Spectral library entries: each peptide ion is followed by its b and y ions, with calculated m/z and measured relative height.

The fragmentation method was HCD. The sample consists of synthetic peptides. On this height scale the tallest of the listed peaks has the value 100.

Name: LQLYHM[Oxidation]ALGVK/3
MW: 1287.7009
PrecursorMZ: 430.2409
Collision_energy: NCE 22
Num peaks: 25
147.113 4 y(1)
242.150 24 b(2)
246.181 1 y(2)
303.203 2 y(3)
317.683 1 y(6)^2
328.182 2 b(5)^2
355.234 2 b(3)
386.213 15 y(7)^2
401.699 1 b(6)^2
416.287 2 y(4)
437.218 1 b(7)^2
467.744 18 y(8)^2
487.324 3 y(5)
518.297 1 b(4)
522.271 1 b(9)^2
524.286 100 y(9)^2
571.805 1 b(10)^2
588.316 30 y(10)^2
634.359 4 y(6)
655.356 1 b(5)
771.418 4 y(7)
802.392 1 b(6)
873.429 1 b(7)
934.482 1 y(8)
1043.534 1 b(9)

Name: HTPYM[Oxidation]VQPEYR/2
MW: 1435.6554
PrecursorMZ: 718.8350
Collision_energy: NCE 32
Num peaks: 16
175.119 6 y(1)
239.114 100 b(2)
338.182 20 y(2)
467.225 1 y(3)
551.255 2 y(8)^2
564.278 16 y(4)
599.782 12 y(9)^2
650.306 7 y(10)^2
692.336 9 y(5)
791.405 12 y(6)
873.392 2 b(7)
938.440 7 y(7)
1099.488 2 b(9)
1101.503 5 y(8)
1198.556 71 y(9)
1299.604 4 y(10)

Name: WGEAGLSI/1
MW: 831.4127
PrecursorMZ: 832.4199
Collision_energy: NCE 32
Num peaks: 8
132.102 5 y(1)
219.134 55 y(2)
244.108 65 b(2)
332.218 7 y(3)
373.151 100 b(3)
444.188 26 b(4)
501.209 33 b(5)
614.293 48 b(6)

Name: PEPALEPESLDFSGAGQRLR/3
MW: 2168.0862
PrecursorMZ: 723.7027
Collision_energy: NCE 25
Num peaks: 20
175.119 2 y(1)
227.103 53 b(2)
288.203 1 y(2)
324.155 2 b(3)
395.193 5 b(4)
496.275 7 y(9)^2
508.277 4 b(5)
553.789 1 y(10)^2
610.331 1 y(11)^2
637.319 7 b(6)
653.847 3 y(12)^2
718.368 9 y(13)^2
766.894 72 y(14)^2
831.416 23 y(15)^2
887.958 23 y(16)^2
923.476 10 y(17)^2
972.003 100 y(18)^2
991.543 3 y(9)
1036.524 3 y(19)^2
1178.558 1 b(11)